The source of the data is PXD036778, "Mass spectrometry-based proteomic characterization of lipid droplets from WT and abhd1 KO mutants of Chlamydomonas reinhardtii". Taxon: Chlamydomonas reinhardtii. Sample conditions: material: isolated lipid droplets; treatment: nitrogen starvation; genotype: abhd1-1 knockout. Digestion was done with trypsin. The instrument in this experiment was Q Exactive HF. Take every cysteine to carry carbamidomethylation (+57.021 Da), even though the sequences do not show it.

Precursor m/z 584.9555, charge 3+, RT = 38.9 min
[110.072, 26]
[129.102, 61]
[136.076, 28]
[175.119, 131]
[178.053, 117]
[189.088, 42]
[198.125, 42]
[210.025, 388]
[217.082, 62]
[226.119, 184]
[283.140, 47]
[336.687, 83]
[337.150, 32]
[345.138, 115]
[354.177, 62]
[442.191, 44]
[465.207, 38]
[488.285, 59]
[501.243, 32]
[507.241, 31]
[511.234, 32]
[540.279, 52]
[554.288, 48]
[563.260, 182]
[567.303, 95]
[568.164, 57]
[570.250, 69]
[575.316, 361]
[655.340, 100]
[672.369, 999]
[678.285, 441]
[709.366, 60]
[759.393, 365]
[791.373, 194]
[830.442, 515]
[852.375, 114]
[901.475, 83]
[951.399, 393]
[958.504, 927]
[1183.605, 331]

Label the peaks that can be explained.
y1 = 175.119, a2 = 189.088, int. QP-28 = 198.125, b2 = 217.082, int. QP = 226.119, int. PQG = 283.140, y6^2+ = 336.687, b3 = 345.138, int. QPQ = 354.177, b4 = 442.191, y4 = 488.285, b5 = 570.250, y5 = 575.316, y6-17 = 655.340, y6 = 672.369, y7 = 759.393, y8 = 830.442, b8 = 852.375, y9 = 901.475, y10 = 958.504, y12 = 1183.605

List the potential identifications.
1. SEQPQPQGAASPSALER (very high)
Likely co-fragmented peptide: TNCIDCLDR, 2+, precursor 583.75. Ions: y4 = 563.260, y5 = 678.285, y6 = 791.373, y7 = 951.399